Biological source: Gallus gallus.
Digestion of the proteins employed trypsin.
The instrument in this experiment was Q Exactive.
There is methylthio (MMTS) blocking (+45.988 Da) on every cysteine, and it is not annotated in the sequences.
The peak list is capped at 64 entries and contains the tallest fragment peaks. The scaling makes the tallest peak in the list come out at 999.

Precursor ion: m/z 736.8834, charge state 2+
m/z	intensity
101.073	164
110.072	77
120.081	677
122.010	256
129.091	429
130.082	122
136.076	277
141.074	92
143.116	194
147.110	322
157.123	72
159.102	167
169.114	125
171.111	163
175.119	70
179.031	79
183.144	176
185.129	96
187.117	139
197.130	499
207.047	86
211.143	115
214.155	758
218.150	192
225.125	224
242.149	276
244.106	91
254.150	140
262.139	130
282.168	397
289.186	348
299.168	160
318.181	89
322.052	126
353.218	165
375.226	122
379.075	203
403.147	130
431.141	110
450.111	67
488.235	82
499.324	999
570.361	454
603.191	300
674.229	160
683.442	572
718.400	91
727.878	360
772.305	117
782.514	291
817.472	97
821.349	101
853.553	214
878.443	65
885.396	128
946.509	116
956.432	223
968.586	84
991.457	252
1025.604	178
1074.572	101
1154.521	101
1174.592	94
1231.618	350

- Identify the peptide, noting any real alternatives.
  #1 QLGCGDAVLAPIAAK | 0.99

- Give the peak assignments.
  y1 147.110
internal LG 171.111
internal LA 185.129
internal PI 211.143
a2 214.155
y2 218.150
b2-NH3 225.125
b2 242.149
y3 289.186
b3 299.168
internal CGD 322.052
internal APIA 353.218
internal GCGD 379.075
b4-NH3 431.141
y5 499.324
y6 570.361
b6-NH3 603.191
b7-NH3 674.229
y7 683.442
precursor-H2O++ 727.878
b8-H2O 772.305
y8 782.514
y9 853.553
b9-H2O 885.396
b10-H2O 956.432
y10 968.586
y11 1025.604
y12 1174.592
y13 1231.618